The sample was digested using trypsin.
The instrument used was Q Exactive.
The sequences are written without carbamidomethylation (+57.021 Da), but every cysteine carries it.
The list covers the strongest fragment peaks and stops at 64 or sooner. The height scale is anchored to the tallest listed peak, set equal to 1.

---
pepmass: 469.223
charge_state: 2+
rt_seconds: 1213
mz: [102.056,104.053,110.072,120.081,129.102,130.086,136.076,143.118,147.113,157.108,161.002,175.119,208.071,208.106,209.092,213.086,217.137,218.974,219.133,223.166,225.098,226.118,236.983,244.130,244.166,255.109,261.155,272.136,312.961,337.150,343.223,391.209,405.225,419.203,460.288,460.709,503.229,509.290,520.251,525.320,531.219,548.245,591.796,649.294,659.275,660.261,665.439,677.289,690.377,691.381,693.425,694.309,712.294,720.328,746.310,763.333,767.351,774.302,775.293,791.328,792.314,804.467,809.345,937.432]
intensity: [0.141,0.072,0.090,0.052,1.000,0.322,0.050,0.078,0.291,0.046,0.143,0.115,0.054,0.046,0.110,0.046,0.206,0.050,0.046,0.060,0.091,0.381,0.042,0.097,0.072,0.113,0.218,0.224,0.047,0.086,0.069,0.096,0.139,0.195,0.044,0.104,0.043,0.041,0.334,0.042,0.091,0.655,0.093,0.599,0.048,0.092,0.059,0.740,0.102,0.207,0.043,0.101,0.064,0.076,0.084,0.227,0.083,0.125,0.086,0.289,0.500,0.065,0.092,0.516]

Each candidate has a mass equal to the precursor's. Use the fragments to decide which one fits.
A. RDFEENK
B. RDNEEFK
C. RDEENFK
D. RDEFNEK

A, which is RDFEENK. How many b and y ions does each candidate match? 7 for A, 3 for B, 3 for C and 4 for D.

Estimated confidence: 99%
Peaks accounted for: 129.102 y1-H2O | 677.289 b5 | 548.245 b4 | 649.294 a5 | 937.432 precursor | 520.251 a4 | 130.086 y1-NH3 | 147.113 y1 | 791.328 b6 | 763.333 a6 | 272.136 b2 | 261.155 y2 | 419.203 b3 | 102.056 imm E | 774.302 b6-NH3 | 255.109 b2-NH3 | 460.709 precursor-NH3 2+ | 244.130 y2-NH3 | 391.209 a3 | 660.261 b5-NH3 | 531.219 b4-NH3 | 120.081 imm F | 659.275 b5-H2O